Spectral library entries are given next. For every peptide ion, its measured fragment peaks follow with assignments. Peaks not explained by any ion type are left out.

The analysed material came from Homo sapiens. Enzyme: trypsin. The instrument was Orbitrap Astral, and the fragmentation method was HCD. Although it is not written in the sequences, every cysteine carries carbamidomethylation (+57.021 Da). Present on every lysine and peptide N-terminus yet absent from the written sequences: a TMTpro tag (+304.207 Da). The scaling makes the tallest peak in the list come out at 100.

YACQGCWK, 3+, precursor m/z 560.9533
136.075	8	immonium Y
159.091	51	immonium W
186.086	14	int. QG
218.059	5	int. GC
305.217	20	tag ion
310.689	11	y2-NH3++
451.319	100	y1
468.279	49	b1
539.314	76	b2
637.398	79	y2
671.349	5	a3
699.346	35	b3
797.425	9	y3
827.400	6	b4
854.452	10	y4
867.398	6	b5-NH3
884.425	17	b5
1016.453	6	a6
1044.454	6	b6
Confidence: near certain

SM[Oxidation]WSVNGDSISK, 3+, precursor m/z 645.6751
159.091	11	immonium W
214.119	5	int. VN
271.137	4	int. VNG
287.099	7	int. NGD
305.214	8	tag ion
392.244	7	b1
451.319	26	y1
475.285	4	b2-CH4SO
504.267	5	y7-NH3++
538.352	100	y2
539.281	23	b2
651.442	6	y3
725.362	11	b3
738.464	10	y4
794.383	10	b4-H2O
812.397	18	b4
910.514	8	y6
911.459	7	b5
1025.510	8	b6
1266.590	6	b9-H2O
Confidence: near certain